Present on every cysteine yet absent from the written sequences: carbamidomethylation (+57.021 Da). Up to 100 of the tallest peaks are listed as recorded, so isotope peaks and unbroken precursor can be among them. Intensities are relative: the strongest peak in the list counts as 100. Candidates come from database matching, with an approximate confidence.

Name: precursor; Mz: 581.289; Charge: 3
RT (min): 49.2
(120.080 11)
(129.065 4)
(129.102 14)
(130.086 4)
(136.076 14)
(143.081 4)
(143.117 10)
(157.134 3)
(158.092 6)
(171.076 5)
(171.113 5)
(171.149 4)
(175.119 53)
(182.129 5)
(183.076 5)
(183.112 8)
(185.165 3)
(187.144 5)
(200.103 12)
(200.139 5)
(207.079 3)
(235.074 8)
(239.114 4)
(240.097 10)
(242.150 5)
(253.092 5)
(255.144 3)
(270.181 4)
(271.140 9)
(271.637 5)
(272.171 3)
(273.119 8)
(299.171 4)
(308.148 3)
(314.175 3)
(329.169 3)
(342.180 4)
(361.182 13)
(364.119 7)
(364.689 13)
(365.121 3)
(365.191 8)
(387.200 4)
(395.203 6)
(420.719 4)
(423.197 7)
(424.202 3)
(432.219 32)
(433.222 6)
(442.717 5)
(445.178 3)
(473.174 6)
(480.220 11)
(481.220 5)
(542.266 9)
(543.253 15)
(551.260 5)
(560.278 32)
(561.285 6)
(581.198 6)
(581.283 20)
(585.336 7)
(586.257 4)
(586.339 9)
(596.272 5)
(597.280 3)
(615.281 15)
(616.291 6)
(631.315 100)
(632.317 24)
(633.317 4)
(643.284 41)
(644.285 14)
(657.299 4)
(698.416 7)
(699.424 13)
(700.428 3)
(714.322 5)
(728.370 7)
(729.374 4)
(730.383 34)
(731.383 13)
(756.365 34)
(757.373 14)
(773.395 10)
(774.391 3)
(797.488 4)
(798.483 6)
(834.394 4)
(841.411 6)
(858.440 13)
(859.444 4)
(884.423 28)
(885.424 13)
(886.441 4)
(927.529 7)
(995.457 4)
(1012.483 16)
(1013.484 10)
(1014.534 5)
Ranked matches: {"AVDHGYLQQVAQAADR": "99%"}
PTMs: none
Calculated monoisotopic mass: 1740.8543 Da
Neutral mass: 1740.845 Da
Residues whose order the peaks leave open: A1-V2, D3-H4, A14-D15
Peak identities:
mz,ion
175.119,y1
361.182,y3
432.219,y4
560.278,y5
631.315,y6
730.383,y7
858.440,y8
171.113,b2
423.197,b4
480.220,b5
643.284,b6
756.365,b7
884.423,b8
442.717,b8 2+
1012.483,b9
158.092,y1-NH3
273.119,y2-NH3
542.266,y5-H2O
543.253,y5-NH3
271.637,y5-H2O 2+
841.411,y8-NH3
420.719,y8-H2O 2+
995.457,b9-NH3
143.117,a2
395.203,a4
728.370,a7
143.081,AA internal
200.103,AQ internal
242.150,LQ internal
253.092,DH internal
271.140,AQA internal
299.171,QVA internal
473.174,DHGY internal
136.076,immonium Y
424.202,b4 isotope
433.222,y4 isotope
481.220,b5 isotope
561.285,y5 isotope
632.317,y6 isotope
633.317,y6 2nd isotope
644.285,b6 isotope
729.374,a7 isotope
731.383,y7 isotope
757.373,b7 isotope
859.444,y8 isotope
885.424,b8 isotope
1013.484,b9 isotope

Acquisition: Proteins were proteolysed with trypsin. The instrument in this experiment was Q Exactive; ions were fragmented by HCD.